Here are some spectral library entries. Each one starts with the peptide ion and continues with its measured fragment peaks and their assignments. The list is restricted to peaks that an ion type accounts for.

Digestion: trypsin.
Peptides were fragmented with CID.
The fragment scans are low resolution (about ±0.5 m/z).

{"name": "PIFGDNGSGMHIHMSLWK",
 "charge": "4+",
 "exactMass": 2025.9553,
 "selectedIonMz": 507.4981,
 "mz_array": [183.2, 211.1, 526.4, 530.2, 533.3, 591.7, 606.5, 620.5, 638.3, 644.3, 664.0, 683.6, 692.6, 826.8],
 "intensity_array": [16, 12, 16, 18, 14, 9, 92, 100, 19, 9, 62, 15, 35, 17],
 "annotation": ["a2", "b2", "y8 2+", "b5", "y4", "y9 2+", "y16 3+", "y10 2+", "y17-H2O 3+ or y17-NH3 3+", "b6", "y11 2+", "y12-H2O 2+", "y12 2+", "y15-H2O 2+ or y15-NH3 2+"]}
Conf.: high